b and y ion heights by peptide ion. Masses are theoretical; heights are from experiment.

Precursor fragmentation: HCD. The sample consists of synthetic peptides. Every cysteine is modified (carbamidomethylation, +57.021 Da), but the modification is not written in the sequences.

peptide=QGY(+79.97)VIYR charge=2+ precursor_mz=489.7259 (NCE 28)
175.119 35 y1
186.087 3 b2
338.182 100 y2
425.697 6 y6^2+
429.117 1 b3
451.266 86 y3
550.335 49 y4
793.364 29 y5
850.386 35 y6

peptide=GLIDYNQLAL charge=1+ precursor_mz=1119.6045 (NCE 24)
399.224 6 b4
444.282 6 y4
558.325 11 y5
562.287 8 b5
676.330 11 b6
721.388 8 y6
804.389 50 b7
836.415 6 y7
917.473 76 b8
949.499 5 y8
988.510 100 b9

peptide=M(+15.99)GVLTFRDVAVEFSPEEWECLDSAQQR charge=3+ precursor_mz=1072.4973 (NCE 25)
175.119 10 y1
205.064 3 b2
303.178 16 y2
304.133 14 b3
417.217 3 b4
431.236 22 y3
489.227 2 y8^2+
502.273 20 y4
518.264 7 b5
553.787 22 b10^2+
589.305 43 y5
603.321 14 b11^2+
646.788 6 y10^2+
667.842 53 b12^2+
704.332 40 y6
711.309 2 y11^2+
741.376 12 b13^2+
784.893 19 b14^2+
817.416 20 y7
821.434 2 b7
824.357 100 y13^2+
867.873 30 y14^2+
897.940 2 b16^2+
936.461 2 b8
941.407 9 y15^2+
962.461 11 b17^2+
977.447 53 y8
1005.929 8 y16^2+
1035.529 18 b9
1055.501 9 b18^2+
1106.490 59 y9
1120.022 9 b19^2+
1200.038 2 b20^2+
1205.635 51 b11
1256.580 5 b21^2+
1292.569 39 y10
1314.093 3 b22^2+
1334.677 28 b12
1349.614 3 y22^2+
1400.138 7 y23^2+
1421.611 12 y11
1456.680 9 y24^2+
1457.157 13 b25^2+
1481.746 29 b13
1568.778 51 b14
1647.707 43 y13
1734.739 8 y14
1923.916 2 b17

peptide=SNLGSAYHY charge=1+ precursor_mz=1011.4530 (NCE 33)
202.082 11 b2
315.166 5 b3
319.140 100 y2
459.220 6 b5
482.203 25 y3
530.257 9 b6
553.241 10 y4
640.273 10 y5
693.320 8 b7
697.294 13 y6
810.378 7 y7
830.379 19 b8
924.421 1 y8

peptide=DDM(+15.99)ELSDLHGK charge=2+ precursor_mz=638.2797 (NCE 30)
147.113 21 y1
204.134 36 y2
231.061 13 b2
341.193 34 y3
378.097 43 b3
454.277 18 y4
507.139 32 b4
523.253 27 y9^2+
569.304 26 y5
620.223 6 b5
656.336 100 y6
769.420 70 y7
898.463 46 y8
1045.498 5 y9

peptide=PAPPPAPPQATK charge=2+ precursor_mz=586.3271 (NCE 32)
147.113 3 y1
169.097 16 b2
248.160 2 y2
266.150 4 b3
319.198 1 y3
321.184 4 y6^2+
363.203 5 b4
405.229 16 y8^2+
453.756 77 y9^2+
502.282 100 y10^2+
544.309 1 y5
641.362 18 y6
712.399 3 y7
809.452 28 y8
906.504 20 y9
1003.557 5 y10

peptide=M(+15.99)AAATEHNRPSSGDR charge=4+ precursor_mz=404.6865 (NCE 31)
175.119 39 y1
219.080 5 b2
290.117 3 b3
290.146 3 y2
309.646 6 y6^2+
342.501 47 y9^3+
347.167 9 y3
385.515 4 y10^3+
387.696 12 y7^2+
419.197 29 y11^3+
434.199 12 y4
442.867 18 b13^3+
444.718 100 y8^2+
466.555 13 y13^3+
490.234 3 y14^3+
513.247 92 y9^2+
521.231 9 y5
577.768 34 y10^2+
618.284 28 y6
628.292 43 y11^2+
663.796 29 b13^2+
699.329 5 y13^2+

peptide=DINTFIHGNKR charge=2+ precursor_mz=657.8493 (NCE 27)
175.119 47 y1
229.118 28 b2
343.161 22 b3
436.248 10 y7^2+
444.209 31 b4
474.278 51 y4
486.772 19 y8^2+
543.794 100 y9^2+
591.277 14 b5
600.336 63 y10^2+
611.337 94 y5
724.421 72 y6
841.420 9 b7
871.490 40 y7
972.537 22 y8
1140.580 10 b10